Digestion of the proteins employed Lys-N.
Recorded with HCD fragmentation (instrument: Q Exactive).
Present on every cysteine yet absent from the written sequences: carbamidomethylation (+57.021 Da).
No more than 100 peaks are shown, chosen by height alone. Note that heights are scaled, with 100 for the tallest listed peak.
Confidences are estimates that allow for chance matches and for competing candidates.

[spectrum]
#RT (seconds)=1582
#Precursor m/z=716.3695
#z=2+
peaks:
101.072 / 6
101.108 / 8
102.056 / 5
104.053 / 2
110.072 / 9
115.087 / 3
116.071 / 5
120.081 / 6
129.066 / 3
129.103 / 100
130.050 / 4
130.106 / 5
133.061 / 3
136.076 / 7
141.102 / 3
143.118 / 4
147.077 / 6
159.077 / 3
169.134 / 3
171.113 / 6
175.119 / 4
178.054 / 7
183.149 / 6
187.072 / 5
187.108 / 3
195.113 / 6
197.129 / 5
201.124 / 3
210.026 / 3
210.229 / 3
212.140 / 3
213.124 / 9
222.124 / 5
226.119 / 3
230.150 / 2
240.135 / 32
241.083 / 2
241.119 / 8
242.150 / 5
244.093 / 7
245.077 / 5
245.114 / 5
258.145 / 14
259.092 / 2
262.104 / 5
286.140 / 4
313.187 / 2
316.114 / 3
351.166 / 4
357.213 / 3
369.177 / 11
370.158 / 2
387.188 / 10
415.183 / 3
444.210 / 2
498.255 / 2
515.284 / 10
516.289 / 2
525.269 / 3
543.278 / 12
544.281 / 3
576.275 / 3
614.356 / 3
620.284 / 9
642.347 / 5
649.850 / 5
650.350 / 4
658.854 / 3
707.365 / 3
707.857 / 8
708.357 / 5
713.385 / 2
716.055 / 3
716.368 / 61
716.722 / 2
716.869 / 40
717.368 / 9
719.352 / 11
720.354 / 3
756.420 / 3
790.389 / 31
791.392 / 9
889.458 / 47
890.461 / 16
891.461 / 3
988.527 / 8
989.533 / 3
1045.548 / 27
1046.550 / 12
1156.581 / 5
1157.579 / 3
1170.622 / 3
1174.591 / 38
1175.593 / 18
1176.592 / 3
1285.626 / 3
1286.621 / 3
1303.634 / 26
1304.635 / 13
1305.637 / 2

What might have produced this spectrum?
- KEEGVVAVRAMQD - very strong

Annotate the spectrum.
m/z 101.072: imm Q
m/z 101.108: a1
m/z 102.056: imm E
m/z 104.053: imm M
m/z 143.118: internal VA-CO
m/z 159.077: internal EG-CO
m/z 171.113: internal VA
m/z 187.072: internal EG
m/z 230.150: a2
m/z 240.135: b2-H2O
m/z 241.083: internal EE-H2O
m/z 241.119: b2-NH3
m/z 244.093: y2-H2O
m/z 245.077: y2-NH3
m/z 258.145: b2
m/z 259.092: internal EE
m/z 262.104: y2
m/z 286.140: internal EGV
m/z 316.114: internal EEG
m/z 369.177: b3-H2O
m/z 370.158: b3-NH3
m/z 387.188: b3
m/z 415.183: internal EEGV
m/z 444.210: b4
m/z 515.284: a5
m/z 516.289: a5 M+1
m/z 525.269: b5-H2O
m/z 543.278: b5
m/z 544.281: b5 M+1
m/z 614.356: a6
m/z 620.284: y5
m/z 642.347: b6
m/z 649.850: b12++
m/z 650.350: b12++ M+1
m/z 707.365: precursor-H2O++
m/z 707.857: precursor-NH3++
m/z 708.357: precursor-NH3++ M+1
m/z 713.385: b7
m/z 716.368: precursor++
m/z 716.869: precursor++ M+1
m/z 717.368: precursor++ M+2
m/z 719.352: y6
m/z 720.354: y6 M+1
m/z 790.389: y7
m/z 791.392: y7 M+1
m/z 889.458: y8
m/z 890.461: y8 M+1
m/z 891.461: y8 M+2
m/z 988.527: y9
m/z 989.533: y9 M+1
m/z 1045.548: y10
m/z 1046.550: y10 M+1
m/z 1156.581: y11-H2O
m/z 1157.579: y11-H2O M+1
m/z 1170.622: b11
m/z 1174.591: y11
m/z 1175.593: y11 M+1
m/z 1176.592: y11 M+2
m/z 1285.626: y12-H2O
m/z 1286.621: y12-H2O M+1
m/z 1303.634: y12
m/z 1304.635: y12 M+1
m/z 1305.637: y12 M+2